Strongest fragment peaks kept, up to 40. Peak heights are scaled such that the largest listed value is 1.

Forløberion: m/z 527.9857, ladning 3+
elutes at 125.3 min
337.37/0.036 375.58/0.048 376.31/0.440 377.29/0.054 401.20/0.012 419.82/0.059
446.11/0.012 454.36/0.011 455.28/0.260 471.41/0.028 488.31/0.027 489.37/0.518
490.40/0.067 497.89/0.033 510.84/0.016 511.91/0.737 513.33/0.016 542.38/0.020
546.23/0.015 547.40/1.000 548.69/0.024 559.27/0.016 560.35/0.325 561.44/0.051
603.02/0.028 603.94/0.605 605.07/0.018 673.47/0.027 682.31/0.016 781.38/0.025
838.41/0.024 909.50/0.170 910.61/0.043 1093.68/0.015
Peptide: [+229.1629]-MSSFVGAIAIK[+229.1629] 99%
PTMs: a TMT 6/10/11-plex tag on the N-terminus and a TMT 6/10/11-plex tag on K11
Formula: C67[13C]8H126N14[15N]2O18S
Mass error: -0.8 ppm
Cleavages seen: 7 of 10
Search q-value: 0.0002
From protein: CCT-beta (PAPYR_4665, A0ABQ8UPV6)
Location: 21-31
Protein's organism: Paratrimastix pyriformis
Marked peaks:
337.37/0.036[y4(2+)] 375.58/0.048[unknown] 376.31/0.440[y1] 377.29/0.054[y1 isotope] 401.20/0.012[unknown] 419.82/0.059[b6(2+)]
446.11/0.012[unknown] 454.36/0.011[unknown] 455.28/0.260[b7(2+)] 471.41/0.028[y2-H2O] 488.31/0.027[unknown] 489.37/0.518[y2]
490.40/0.067[y2 isotope] 497.89/0.033[unknown] 510.84/0.016[unknown] 511.91/0.737[b8(2+)] 513.33/0.016[unknown] 542.38/0.020[y3-H2O]
546.23/0.015[unknown] 547.40/1.000[b9(2+)] 548.69/0.024[unknown] 559.27/0.016[unknown] 560.35/0.325[y3] 561.44/0.051[y3 isotope]
603.02/0.028[unknown] 603.94/0.605[b10(2+)] 605.07/0.018[unknown] 673.47/0.027[y4] 682.31/0.016[b4] 781.38/0.025[b5]
838.41/0.024[b6] 909.50/0.170[b7] 910.61/0.043[b7 isotope] 1093.68/0.015[unknown]

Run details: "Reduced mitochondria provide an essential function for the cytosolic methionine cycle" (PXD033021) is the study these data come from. The sample was sourced from Paratrimastix pyriformis. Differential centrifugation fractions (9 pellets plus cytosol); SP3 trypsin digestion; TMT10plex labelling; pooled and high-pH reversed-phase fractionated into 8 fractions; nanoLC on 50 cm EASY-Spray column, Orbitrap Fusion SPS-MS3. Recorded for this sample: material: cells; tmt channels: differential centrifugation subcellular fractions (LOPIT). Protease: trypsin. MS/MS on Orbitrap Fusion, fragmentation by CID. Fragment m/z values are accurate only to about 0.5.